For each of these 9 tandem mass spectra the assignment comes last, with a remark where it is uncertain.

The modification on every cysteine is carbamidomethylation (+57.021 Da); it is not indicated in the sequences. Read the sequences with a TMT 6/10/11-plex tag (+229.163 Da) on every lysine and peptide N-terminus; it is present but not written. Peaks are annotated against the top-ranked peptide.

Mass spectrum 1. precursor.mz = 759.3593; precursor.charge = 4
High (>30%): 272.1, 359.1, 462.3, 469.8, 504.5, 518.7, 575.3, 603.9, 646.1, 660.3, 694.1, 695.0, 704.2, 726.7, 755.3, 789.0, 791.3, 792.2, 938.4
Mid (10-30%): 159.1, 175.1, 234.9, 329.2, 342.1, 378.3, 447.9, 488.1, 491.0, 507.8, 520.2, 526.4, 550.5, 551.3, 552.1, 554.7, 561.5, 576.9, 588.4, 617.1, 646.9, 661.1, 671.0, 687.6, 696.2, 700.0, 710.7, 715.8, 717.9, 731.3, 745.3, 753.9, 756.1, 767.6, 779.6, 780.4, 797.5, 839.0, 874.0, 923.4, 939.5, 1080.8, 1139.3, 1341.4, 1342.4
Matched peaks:
  175.1 y1
  272.1 b3-H3PO4 2+
  329.2 b4-H3PO4 2+
  342.1 y3-NH3
  359.1 y3
  378.3 b4 2+
  462.3 b6 2+
  469.8 b7-H3PO4 2+ or y8 2+
  488.1 y4
  518.7 b7 2+
  526.4 b8-H3PO4 2+
  554.7 b9-H3PO4 2+
  575.3 b8 2+
  603.9 b9 2+
  617.1 y5
  660.3 b10 2+
  704.2 y6
  755.3 b4
  789.0 b13-H2O 2+
  791.3 y7
  792.2 y7 M+1
  923.4 b6
  938.4 y8
  939.5 y8 M+1
  1139.3 y10
  1341.4 y12
  1342.4 y12 M+1
Proposed peptide: RS(+79.97)SDPALIGLSTSVSDSNFSSEEPSR, uncertain; RSS(+79.97)DPALIGLSTSVSDSNFSSEEPSR, uncertain
Protein match: Partitioning defective 3 homolog (PARD3, Q8TEW0)

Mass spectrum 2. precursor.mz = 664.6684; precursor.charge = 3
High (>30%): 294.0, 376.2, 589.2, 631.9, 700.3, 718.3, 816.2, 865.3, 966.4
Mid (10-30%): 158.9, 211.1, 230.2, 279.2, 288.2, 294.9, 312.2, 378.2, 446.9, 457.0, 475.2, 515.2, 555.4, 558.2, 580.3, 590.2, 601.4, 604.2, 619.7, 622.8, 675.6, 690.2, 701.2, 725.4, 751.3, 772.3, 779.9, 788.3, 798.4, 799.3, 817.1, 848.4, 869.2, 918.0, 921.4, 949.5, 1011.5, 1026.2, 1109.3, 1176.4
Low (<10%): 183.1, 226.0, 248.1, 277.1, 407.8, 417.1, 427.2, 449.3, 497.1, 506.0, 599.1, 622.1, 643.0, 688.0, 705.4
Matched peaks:
  376.2 y1
  475.2 y2
  515.2 b8-H3PO4 2+
  558.2 b4-H3PO4
  589.2 y3 or y8 2+
  631.9 precursor-H3PO4 3+
  718.3 y4
  788.3 a5
  816.2 b5
  817.1 b5 M+1
  848.4 y5-NH3
  865.3 y5
  966.4 y6
  1109.3 b8-H2O
Proposed peptide: ASS(+79.97)TCPLTFENVK, uncertain; AS(+79.97)STCPLTFENVK, outside chance
Protein match: Short/branched chain specific acyl-CoA dehydrogenase, mitochondrial (ACADSB, P45954)

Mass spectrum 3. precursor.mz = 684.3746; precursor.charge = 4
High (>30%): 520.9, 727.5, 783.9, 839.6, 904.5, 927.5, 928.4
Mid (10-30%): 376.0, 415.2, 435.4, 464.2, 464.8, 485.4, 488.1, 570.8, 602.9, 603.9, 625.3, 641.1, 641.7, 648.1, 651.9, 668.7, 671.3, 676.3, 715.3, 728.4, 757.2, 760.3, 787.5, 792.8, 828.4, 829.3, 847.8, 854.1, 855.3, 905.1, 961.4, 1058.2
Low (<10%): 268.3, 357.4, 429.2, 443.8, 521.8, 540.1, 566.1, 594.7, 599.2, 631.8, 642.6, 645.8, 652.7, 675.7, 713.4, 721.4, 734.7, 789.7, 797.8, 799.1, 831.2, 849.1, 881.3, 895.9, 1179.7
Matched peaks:
  357.4 y6 2+
  485.4 y10 3+
  488.1 y4
  520.9 b8 2+
  599.2 y5-NH3
  713.4 y6
  715.3 b5
  727.5 y10 2+
  783.9 y11 2+
  799.1 y12-H3PO4 2+
  828.4 b6
  847.8 y12 2+
  904.5 y13 2+
  927.5 b7
  928.4 b7 M+1
  1179.7 b17-H2O 2+ or y19-H2O 2+
Proposed peptide: EIGADLVLQISKES(+79.97)PQEIAR, probable
Protein match: Sorbitol dehydrogenase (SORD, Q00796) | Order not shown by the fragments: E1-D5, S11-S14, P15-Q16, E17-R20

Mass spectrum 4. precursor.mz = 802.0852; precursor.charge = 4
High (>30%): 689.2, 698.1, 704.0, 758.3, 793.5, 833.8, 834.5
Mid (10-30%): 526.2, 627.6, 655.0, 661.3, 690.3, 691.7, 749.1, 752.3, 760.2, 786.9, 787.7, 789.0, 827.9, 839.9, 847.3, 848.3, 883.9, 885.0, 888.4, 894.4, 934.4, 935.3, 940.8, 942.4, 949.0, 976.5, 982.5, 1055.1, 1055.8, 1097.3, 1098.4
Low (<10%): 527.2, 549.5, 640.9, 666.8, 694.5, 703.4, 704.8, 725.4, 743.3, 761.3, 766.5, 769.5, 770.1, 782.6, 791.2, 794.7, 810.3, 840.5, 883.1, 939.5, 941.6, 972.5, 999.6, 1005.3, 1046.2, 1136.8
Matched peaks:
  526.2 y4
  527.2 y4 M+1
  666.8 b9 2+
  689.2 y5
  690.3 y5 M+1
  698.1 b10-H3PO4 2+
  704.0 b15 3+
  743.3 y6-NH3
  752.3 b5-H3PO4
  758.3 b16 3+
  834.5 b12-H3PO4 2+
  847.3 y7
  848.3 y7 M+1
  934.4 y8
  935.3 y8 M+1
  940.8 b13 2+
  1055.1 b15 2+
  1097.3 y9
Proposed peptide: S(+79.97)HSDNDRPNCSWNTQYSSAYYTSR, uncertain; SHS(+79.97)DNDRPNCSWNTQYSSAYYTSR, outside chance; SHSDNDRPNCS(+79.97)WNTQYSSAYYTSR, outside chance

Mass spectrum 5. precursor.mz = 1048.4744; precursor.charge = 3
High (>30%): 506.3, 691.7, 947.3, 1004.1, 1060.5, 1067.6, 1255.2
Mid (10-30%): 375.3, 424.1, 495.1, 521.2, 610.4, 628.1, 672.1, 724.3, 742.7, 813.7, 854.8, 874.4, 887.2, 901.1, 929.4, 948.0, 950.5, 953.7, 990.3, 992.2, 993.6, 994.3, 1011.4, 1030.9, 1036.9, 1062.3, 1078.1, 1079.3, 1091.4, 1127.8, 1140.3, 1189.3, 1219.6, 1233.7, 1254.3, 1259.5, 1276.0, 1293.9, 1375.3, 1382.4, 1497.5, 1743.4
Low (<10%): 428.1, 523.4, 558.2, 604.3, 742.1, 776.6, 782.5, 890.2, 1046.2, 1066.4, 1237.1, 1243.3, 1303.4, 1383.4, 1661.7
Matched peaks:
  506.3 y6 2+ or y2-NH3
  523.4 y2
  558.2 b4
  628.1 y8 2+
  691.7 y9 2+ or b12-H2O 2+
  742.1 y10 2+
  776.6 b6
  953.7 b17-H3PO4 2+
  993.6 y15-H3PO4 2+ or b17-H2O 2+
  1011.4 y6
  1060.5 b9
  1066.4 b19-H3PO4 2+
  1078.1 y16 2+
  1127.8 y17 2+
  1140.3 y7
  1293.9 y20 2+ or y21-H3PO4 2+
  1382.4 y9
  1383.4 y9 M+1
Proposed peptide: GATVFANVAGDS(+79.97)FNTQNEPEDM(+15.99)M(+15.99)K, favoured; GATVFANVAGDSFNT(+79.97)QNEPEDM(+15.99)M(+15.99)K, outside chance
Protein match: Calcium/manganese antiporter SLC30A10 (SLC30A10, Q6XR72)

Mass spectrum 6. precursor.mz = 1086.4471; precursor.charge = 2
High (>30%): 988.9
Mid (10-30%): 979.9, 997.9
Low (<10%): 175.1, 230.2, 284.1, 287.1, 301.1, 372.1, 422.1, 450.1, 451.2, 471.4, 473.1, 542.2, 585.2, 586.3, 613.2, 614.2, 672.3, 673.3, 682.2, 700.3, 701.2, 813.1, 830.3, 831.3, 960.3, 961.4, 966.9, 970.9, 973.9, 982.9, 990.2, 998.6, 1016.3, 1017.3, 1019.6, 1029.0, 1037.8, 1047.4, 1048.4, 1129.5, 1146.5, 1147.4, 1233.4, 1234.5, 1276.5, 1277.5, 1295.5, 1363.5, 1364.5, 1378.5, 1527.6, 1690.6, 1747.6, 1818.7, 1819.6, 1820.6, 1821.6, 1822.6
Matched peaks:
  175.1 y1
  287.1 b1
  301.1 y3-H3PO4
  372.1 y4-H3PO4
  422.1 a2
  450.1 b2
  451.2 b2 M+1
  473.1 y5-H3PO4
  585.2 a3
  613.2 b3
  614.2 b3 M+1
  672.3 a4
  700.3 b4
  701.2 b4 M+1
  1277.5 y13-H3PO4
Proposed peptide: GYYSPYSVSGS(+79.97)GSTAGS(+79.97)R, outside chance; GYYSPYSVSGSGS(+79.97)TAGS(+79.97)R, outside chance; GYYSPYSVS(+79.97)GSGSTAGS(+79.97)R, outside chance
Protein match: Plectin (PLEC, Q15149)

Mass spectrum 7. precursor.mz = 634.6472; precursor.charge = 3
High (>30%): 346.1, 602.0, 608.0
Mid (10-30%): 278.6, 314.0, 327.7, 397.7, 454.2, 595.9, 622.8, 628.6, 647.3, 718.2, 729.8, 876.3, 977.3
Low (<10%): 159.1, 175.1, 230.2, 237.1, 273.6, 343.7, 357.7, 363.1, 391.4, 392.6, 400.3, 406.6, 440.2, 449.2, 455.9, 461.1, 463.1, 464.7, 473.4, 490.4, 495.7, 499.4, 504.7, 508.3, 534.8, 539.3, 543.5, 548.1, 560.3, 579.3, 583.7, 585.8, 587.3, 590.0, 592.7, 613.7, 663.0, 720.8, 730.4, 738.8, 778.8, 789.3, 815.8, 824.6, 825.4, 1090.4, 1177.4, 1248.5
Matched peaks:
  175.1 y1
  237.1 b2 2+
  278.6 b3-H3PO4 2+
  314.0 b4-H3PO4 2+
  327.7 b3 2+
  346.1 y3
  357.7 b5-H3PO4 2+
  363.1 b4 2+
  397.7 b5-H2O 2+
  406.6 b5 2+
  454.2 b6-H2O 2+
  461.1 y4
  463.1 b6 2+
  464.7 b7-H3PO4 2+
  504.7 b7-H2O 2+
  508.3 b8-H3PO4 2+
  560.3 y5
  579.3 b10-H3PO4 2+
  592.7 b9 2+
  602.0 precursor-H3PO4 3+
  622.8 b11-H3PO4 2+
  647.3 y6
  718.2 y7
  729.8 b13-H3PO4 2+
  778.8 b13 2+
  789.3 y8
  876.3 y9
  977.3 y10
  1090.4 y11
  1177.4 y12
  1248.5 y13
Proposed peptide: SRT(+79.97)ASLTSAASVDGNR, probable; S(+79.97)RTASLTSAASVDGNR, outside chance
Protein match: Protein NDRG2 (NDRG2, Q9UN36) | Order not shown by the fragments: S1-R2, G14-N15

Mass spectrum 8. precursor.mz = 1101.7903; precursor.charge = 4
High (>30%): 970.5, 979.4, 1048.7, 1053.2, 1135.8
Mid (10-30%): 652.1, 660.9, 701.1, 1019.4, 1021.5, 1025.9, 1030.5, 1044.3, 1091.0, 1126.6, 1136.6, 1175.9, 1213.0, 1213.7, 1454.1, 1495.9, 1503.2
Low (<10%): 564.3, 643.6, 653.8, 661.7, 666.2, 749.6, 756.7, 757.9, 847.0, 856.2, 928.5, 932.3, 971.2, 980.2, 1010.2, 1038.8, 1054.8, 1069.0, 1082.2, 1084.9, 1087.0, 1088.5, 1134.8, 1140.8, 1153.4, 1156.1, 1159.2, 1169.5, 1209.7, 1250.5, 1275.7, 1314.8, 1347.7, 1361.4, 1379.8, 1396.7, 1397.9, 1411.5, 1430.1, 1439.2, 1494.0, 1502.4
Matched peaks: none made
Proposed peptide: unidentified

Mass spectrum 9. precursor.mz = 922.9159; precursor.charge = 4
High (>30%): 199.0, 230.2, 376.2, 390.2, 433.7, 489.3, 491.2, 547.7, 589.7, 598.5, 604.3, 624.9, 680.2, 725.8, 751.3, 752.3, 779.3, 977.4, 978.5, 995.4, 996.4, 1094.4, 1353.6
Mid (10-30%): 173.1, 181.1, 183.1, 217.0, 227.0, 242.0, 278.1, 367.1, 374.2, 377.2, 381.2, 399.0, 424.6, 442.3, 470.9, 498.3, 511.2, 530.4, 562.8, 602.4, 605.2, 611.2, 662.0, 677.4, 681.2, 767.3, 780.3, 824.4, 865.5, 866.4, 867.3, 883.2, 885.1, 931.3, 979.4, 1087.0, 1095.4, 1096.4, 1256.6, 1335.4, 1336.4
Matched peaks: none made
Proposed peptide: unknown

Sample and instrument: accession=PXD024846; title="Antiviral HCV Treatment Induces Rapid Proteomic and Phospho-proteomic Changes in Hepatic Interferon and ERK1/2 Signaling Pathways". Sampled organism(s): Homo sapiens. For these measurements the instrument was Orbitrap Fusion. Fragment masses are of low resolution, good to about 0.5 m/z.